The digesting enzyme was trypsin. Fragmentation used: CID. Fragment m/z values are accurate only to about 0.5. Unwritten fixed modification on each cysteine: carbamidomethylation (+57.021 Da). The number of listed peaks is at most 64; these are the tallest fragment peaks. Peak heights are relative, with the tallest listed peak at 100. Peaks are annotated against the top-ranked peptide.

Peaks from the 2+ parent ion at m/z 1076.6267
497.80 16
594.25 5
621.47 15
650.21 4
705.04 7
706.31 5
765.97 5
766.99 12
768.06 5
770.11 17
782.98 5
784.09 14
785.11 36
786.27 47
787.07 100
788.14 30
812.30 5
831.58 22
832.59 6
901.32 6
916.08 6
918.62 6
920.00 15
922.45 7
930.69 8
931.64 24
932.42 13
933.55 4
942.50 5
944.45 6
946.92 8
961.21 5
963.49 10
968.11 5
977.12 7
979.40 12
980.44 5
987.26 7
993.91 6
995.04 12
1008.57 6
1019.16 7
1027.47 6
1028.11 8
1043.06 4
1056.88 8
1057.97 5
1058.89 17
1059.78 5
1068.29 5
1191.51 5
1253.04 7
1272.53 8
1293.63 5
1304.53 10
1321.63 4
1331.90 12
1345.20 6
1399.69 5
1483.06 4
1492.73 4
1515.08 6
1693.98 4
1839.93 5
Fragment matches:
621.47 → y5
786.27 → y14^2+
831.58 → y7
832.59 → y7 13C
920.00 → y17^2+
963.49 → b10-H2O
1058.89 → y9
1059.78 → y9 13C
1321.63 → b13
Proposed sequence: SLLPVAGDDLLNLPLPHVIR
Conf.: fairly confident
Molecular formula: C99H166N26O27
Theoretical neutral mass: 2151.2416 Da
Matched intensity: 20%
Bonds covered: 5 of 19
Measured neutral mass: 2151.239 Da
Residues whose order the peaks leave open: S1-L3, P4-A6, G7-L11, N12-L13, P14-L15, P16-R20